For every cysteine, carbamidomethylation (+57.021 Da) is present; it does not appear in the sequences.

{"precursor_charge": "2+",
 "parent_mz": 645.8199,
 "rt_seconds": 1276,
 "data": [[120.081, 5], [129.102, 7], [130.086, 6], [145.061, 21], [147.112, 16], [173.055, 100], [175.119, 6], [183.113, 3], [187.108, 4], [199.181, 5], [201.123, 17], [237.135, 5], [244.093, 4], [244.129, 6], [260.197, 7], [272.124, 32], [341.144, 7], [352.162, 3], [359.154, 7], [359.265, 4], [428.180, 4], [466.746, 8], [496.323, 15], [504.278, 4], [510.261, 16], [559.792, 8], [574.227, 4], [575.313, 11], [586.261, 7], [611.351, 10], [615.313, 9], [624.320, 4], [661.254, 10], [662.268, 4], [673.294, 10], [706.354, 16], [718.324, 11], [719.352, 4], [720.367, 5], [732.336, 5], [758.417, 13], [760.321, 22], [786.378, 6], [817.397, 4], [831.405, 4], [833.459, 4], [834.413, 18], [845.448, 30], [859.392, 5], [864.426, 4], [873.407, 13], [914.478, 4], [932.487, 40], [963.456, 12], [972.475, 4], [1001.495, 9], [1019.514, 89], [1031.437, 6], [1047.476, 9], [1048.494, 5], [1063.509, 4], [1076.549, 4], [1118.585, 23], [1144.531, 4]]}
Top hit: (carb)-EVSSSFDHVIK (confident, 99%)
Mods: carbamylation on the N-terminus
Formula: C56H87N15O20
Calculated monoisotopic mass: 1289.6252 Da
Explained intensity: 67%
Protein match: Mitochondrial carrier homolog 2 (MTCH2, Q9Y6C9)
Protein positions: 112-122
Protein's organism: Homo sapiens
Ion assignments: immonium F = 120.08; y1-H2O = 129.10; y1-NH3 = 130.09; a1 = 145.06; y1 = 147.11; b1 = 173.06; int(VS) = 187.11; int(HV) = 237.14; a2 = 244.13; y2 = 260.20; b2 = 272.12; b3-H2O = 341.14; int(DHV) = 352.16; b3 = 359.15; y3 = 359.27; b4-H2O = 428.18; y8^2+ = 466.75; y4 = 496.32; y9^2+ = 510.26; y10^2+ = 559.79; y5 = 611.35; y6 = 758.42; y7 = 845.45; y8-H2O = 914.48; y8 = 932.49; y9-H2O = 1001.50; y9 = 1019.51; b9 = 1031.44; y10 = 1118.59; b10 = 1144.53

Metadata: Source organism: Homo sapiens. Recorded for this sample: run type: fraction series; strain: HEK293; material: cells; fraction: 07. Digestion: trypsin. How were the ions fragmented? By HCD.